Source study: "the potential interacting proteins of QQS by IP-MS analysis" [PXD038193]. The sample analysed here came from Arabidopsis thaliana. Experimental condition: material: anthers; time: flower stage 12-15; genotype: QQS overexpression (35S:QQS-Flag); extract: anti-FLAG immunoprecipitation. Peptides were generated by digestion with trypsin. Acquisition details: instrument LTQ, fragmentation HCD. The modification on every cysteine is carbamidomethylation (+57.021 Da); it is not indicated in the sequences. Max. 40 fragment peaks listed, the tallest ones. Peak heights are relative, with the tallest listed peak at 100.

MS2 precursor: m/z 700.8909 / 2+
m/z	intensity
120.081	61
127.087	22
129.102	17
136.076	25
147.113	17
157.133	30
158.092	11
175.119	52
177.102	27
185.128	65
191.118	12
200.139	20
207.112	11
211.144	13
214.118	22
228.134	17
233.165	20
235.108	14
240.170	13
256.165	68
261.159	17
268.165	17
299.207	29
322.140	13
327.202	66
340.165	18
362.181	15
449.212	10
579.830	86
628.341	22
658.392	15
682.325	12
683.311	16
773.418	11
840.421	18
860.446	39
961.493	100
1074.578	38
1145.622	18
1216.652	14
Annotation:
175.119 → y1 +R
658.392 → y5
773.418 → y6 +D
860.446 → y7 +S
961.493 → y8 +T
1074.578 → y9 +I
1145.622 → y10 +A
1216.652 → y11 +A
185.128 → b2 +IA
256.165 → b3 +A
327.202 → b4 +A
158.092 → y1-NH3
157.133 → a2
299.207 → a4
214.118 → int AAA
Peptide candidates:
- IAAAITSDEQLLR: 0.99
PTMs: none | Elemental formula: C60H105N17O21 | Precursor error: +0.1 ppm | Matched intensity: 52% | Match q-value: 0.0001 | Observed mass: 1399.767 Da